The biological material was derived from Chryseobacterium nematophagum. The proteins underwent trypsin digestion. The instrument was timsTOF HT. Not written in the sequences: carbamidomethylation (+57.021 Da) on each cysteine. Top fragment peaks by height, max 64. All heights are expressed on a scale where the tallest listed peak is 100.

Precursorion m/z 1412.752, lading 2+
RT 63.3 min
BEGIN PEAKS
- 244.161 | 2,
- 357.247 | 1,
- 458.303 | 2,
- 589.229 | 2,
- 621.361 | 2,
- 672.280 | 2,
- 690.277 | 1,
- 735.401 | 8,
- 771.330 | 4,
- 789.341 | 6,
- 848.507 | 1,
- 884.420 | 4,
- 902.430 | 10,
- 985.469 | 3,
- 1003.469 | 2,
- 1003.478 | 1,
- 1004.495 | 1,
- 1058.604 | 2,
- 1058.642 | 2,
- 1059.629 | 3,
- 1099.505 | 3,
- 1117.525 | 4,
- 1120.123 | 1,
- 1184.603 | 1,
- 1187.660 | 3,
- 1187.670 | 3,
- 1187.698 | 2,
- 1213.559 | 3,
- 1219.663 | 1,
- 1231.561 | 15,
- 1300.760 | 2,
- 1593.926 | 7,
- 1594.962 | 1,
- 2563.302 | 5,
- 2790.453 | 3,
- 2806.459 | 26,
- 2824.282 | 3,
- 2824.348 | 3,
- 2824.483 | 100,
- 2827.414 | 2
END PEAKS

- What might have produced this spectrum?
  {"DCLAETVITNNPPVIEPLINYTIPK": "high"}

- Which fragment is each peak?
  2824.48 (p) | 1231.56 (b11) | 902.43 (b8) | 735.40 (y6) | 1593.93 (y14) | 789.34 (b7) | 2563.30 (b23-H2O) | 771.33 (b7-H2O) | 884.42 (b8-H2O) | 1117.53 (b10) | 1099.51 (b10-H2O) | 1187.67 (y10) | 1213.56 (b11-H2O) | 985.47 (b9-H2O) | 1058.64 (y9) | 1300.76 (y11) | 458.30 (y4) | 621.36 (y5) | 244.16 (y2) | 589.23 (b5) | 1003.48 (b9) | 357.25 (y3) | 690.28 (b6)

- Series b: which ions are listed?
  b5, b6, b7, b8, b9, b10 and b11.

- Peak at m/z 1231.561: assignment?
  That's b11 at m/z 1231.561, in other words the first 11 residues (DCLAETVITNN), charge 1+.